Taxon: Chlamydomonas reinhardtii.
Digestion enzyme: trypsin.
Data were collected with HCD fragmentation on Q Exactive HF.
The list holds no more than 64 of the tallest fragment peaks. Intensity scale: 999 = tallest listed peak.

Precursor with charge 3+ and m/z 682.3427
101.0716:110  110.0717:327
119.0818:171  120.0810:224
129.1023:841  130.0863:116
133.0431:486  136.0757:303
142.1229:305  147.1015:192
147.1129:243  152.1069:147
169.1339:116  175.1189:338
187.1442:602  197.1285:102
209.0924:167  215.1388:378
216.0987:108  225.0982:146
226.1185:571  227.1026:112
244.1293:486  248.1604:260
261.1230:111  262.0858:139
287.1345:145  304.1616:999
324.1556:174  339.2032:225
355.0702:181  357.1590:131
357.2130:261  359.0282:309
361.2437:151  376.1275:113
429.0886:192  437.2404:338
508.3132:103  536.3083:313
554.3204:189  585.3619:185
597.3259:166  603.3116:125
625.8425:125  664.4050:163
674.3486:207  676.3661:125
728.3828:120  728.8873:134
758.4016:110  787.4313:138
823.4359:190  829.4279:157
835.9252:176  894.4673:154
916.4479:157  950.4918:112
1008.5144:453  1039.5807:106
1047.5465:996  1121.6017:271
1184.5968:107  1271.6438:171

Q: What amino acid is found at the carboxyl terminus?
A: R, that is, arginine.

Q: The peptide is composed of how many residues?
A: Residue count: 18.

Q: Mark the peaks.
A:
- 101.0716: imm. Q
- 110.0717: imm. H
- 133.0431: imm. C(cam)
- 136.0757: imm. Y
- 175.1189: y1
- 187.1442: a2
- 197.1285: b2-H2O
- 215.1388: b2
- 287.1345: y2-NH3
- 304.1616: y2
- 357.1590: b3-H2O
- 376.1275: int. C[+57.0215]SQ
- 603.3116: y5
- 674.3486: y6
- 728.3828: y13^2
- 728.8873: y13^2 13C
- 787.4313: y7
- 835.9252: y15^2
- 950.4918: y8
- 1047.5465: y9
- 1184.5968: y10
- 1271.6438: y11

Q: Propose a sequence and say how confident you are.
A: LTC[+57.0215]SQALSHPYLAALDER (0.99)

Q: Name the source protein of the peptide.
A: Protein kinase domain-containing protein (CHLRE_12g538300v5, A0A2K3D5B0), residues 300 to 317; it is shared, with other genes numbering 1.

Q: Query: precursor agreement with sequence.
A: The m/z should be 682.3422 in theory, so the error is +0.7 ppm.